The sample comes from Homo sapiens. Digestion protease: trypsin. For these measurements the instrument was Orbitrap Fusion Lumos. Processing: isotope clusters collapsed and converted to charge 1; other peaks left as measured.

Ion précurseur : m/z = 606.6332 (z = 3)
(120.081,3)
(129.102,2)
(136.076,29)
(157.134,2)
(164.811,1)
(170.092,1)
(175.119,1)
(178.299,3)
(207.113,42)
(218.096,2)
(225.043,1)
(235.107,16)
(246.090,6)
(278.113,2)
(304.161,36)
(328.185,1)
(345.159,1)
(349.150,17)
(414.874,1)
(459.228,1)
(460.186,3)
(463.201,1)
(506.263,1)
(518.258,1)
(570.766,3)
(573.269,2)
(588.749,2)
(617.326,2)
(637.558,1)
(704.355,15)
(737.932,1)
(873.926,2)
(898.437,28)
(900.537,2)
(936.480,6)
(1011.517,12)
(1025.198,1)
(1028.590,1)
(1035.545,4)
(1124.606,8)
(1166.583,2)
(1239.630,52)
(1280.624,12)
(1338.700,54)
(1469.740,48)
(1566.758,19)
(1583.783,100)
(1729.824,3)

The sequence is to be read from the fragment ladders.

With m/z 606.6332 and charge 3+, the precursor has a neutral mass of 1816.878 Da.

y series, reading in from the C-terminus, initial value water plus a proton (19.018):
y1 175.119: +156.101 = R
y2 304.161: +129.042 = E
y4 518.258: +214.097 = a mass that would fit D + V
y5 617.326: +99.068 = V
y6 704.355: +87.029 = S
y7 898.437: +194.082 = H(+57.02)
y8 1011.517: +113.080 = L/I
y9 1124.606: +113.089 = L/I
y10 1239.630: +115.024 = D
y11 1338.700: +99.070 = V
y12 1469.740: +131.040 = M
y13 1583.783: +114.043 = N
Subtracting the last y ion from MH+: 234.10 = a mass that would fit A + Y, or F + S, or H + P

b ladder from the N-terminus, baseline proton = 1.007:
b2 235.107: +234.100 = a mass that would fit A + Y, or F + S, or H + P
b3 349.150: +114.043 = N

That gives [234.100]NMVDLLH[+57.0215]SV[214.097]ER; these steps do not settle the rest. I and L are not distinguished.

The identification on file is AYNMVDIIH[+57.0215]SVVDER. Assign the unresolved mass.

234.100 = AY (calculated 234.100)
214.097 = VD (calculated 214.095)
Total: 1816.878 Da calculated, 1816.878 Da from the precursor.

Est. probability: 0.90
Fragment annotation: 1583.783 = y13 | 1338.700 = y11 | 1239.630 = y10 | 1469.740 = y12 | 207.113 = a2 | 304.161 = y2 | 136.076 = imm(Y) | 898.437 = y7 | 1566.758 = y13-NH3 | 349.150 = b3 | 235.107 = b2 | 704.355 = y6 | 1011.517 = y8 | 1124.606 = y9 | 246.090 = int(NM) | 460.186 = int(NMVD) | 1729.824 = y14-NH3 | 218.096 = int(NM-CO) | 873.926 = y14²⁺ | 617.326 = y5 | 278.113 = int(YN) | 345.159 = int(NMV) | 175.119 = y1 | 518.258 = y4 | 506.263 = y8²⁺ | 328.185 = int(VDI) | 459.228 = int(MVDI)